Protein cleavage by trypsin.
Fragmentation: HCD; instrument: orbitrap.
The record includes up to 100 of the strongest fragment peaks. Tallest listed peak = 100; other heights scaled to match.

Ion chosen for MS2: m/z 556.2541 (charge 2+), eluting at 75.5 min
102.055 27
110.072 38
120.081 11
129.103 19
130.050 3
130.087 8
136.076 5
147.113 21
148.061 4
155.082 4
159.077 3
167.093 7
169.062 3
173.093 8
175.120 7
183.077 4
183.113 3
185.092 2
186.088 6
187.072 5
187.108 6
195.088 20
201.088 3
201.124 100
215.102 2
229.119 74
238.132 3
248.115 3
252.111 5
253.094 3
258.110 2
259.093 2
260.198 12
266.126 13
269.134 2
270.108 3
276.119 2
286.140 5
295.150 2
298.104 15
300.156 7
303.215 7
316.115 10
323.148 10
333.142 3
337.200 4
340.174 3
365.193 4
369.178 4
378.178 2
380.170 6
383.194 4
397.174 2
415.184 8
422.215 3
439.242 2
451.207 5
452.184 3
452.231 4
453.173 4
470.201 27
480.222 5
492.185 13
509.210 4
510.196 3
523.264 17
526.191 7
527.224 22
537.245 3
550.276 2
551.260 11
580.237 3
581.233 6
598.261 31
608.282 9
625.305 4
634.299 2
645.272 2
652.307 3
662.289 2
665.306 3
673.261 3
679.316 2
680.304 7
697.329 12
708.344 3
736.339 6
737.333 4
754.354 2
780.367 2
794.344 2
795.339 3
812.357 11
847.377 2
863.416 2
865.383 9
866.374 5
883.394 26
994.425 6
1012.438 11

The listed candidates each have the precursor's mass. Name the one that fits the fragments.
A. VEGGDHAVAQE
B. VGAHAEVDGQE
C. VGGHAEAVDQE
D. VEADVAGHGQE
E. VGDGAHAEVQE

VEADVAGHGQE, listed as D. The counts of b and y ions that match are 6 for A, 5 for B, 5 for C, 13 for D and 6 for E.

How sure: 99%
Peak labels:
* 102.055 = imm(E)
* 110.072 = imm(H)
* 130.050 = y1-H2O
* 148.061 = y1
* 159.077 = int(AD-CO)
* 167.093 = int(GH-CO)
* 173.093 = int(EA-CO)
* 183.077 = int(EA-H2O)
* 186.088 = int(GQ)
* 187.072 = int(AD)
* 187.108 = int(DV-CO)
* 195.088 = int(GH)
* 201.088 = int(EA)
* 201.124 = a2
* 215.102 = int(DV)
* 229.119 = b2
* 252.111 = int(GHG)
* 258.110 = y2-H2O
* 259.093 = y2-NH3
* 266.126 = int(AGH)
* 276.119 = y2
* 286.140 = int(ADV)
* 300.156 = b3
* 316.115 = y3-NH3
* 323.148 = int(HGQ)
* 333.142 = y3
* 365.193 = int(VAGH)
* 380.170 = int(GHGQ)
* 397.174 = b4-H2O
* 415.184 = b4
* 453.173 = y4-NH3
* 470.201 = y4
* 509.210 = y5-H2O
* 510.196 = y5-NH3
* 527.224 = y5
* 581.233 = y6-NH3
* 598.261 = y6
* 679.316 = y7-H2O
* 680.304 = y7-NH3
* 697.329 = y7
* 794.344 = y8-H2O
* 812.357 = y8
* 865.383 = y9-H2O
* 866.374 = y9-NH3
* 883.394 = y9
* 994.425 = y10-H2O
* 1012.438 = y10